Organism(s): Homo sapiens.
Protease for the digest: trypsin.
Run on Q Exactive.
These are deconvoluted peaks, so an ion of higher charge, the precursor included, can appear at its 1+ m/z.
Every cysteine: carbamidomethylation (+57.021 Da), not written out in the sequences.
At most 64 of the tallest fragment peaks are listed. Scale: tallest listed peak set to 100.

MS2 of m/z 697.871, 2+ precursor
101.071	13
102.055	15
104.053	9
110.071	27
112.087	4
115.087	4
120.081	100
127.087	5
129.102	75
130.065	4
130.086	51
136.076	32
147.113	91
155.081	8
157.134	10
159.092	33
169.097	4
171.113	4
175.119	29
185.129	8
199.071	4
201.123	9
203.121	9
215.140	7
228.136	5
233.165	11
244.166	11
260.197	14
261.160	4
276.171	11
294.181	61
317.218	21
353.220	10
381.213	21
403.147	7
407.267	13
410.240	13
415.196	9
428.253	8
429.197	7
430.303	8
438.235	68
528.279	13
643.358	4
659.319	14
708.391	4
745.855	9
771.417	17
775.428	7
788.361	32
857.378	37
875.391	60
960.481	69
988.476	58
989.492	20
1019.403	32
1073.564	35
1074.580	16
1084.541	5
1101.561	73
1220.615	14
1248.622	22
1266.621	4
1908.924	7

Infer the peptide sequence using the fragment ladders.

The precursor has m/z 697.871 and charge 2+, which gives a neutral mass of 1393.727 Da.

y ladder, read from the C-terminal end, beginning with water plus a proton (19.018):
y1 147.113: +128.095 = K
y2 294.181: +147.068 = F
y3 407.267: +113.086 = L/I
MH+ minus the last y ion: 987.47 = a gap of unknown composition

b series | from N-terminus | start H+ (1.007):
b ion 415.196: +414.189 = a gap of unknown composition
b ion 528.279: +113.083 = L/I
b ion 659.319: +131.040 = M
b ion 788.361: +129.042 = E
b ion 875.391: +87.030 = S
b ion 988.476: +113.085 = L/I
b ion 1101.561: +113.085 = L/I
b ion 1248.622: +147.061 = F
Subtract the last b ion from the whole peptide (MH+, less water): 128.10 = K

What the steps support is [gap 414.189]LMESLLFK; they leave the rest open. I and L are not distinguished.

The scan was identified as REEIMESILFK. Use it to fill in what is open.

414.189 Da is REE, whose residues add up to 414.186.
Peptide mass: 1393.728 Da (calculated).

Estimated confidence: 99%
Fragment assignments:
mz,ion
102.06,imm. E
104.05,imm. M
112.09,imm. R-17
120.08,imm. F
129.10,y1-18
130.09,y1-17
147.11,y1
201.12,int. SI
233.17,int. LF-28
261.16,int. LF
276.17,y2-18
294.18,y2
407.27,y3
415.20,b3
429.20,b7-18^2
528.28,b4
659.32,b5
788.36,b6
857.38,b7-18
875.39,b7
960.48,a8
988.48,b8
1073.56,a9
1084.54,b9-17
1101.56,b9
1220.62,y10-18
1248.62,b10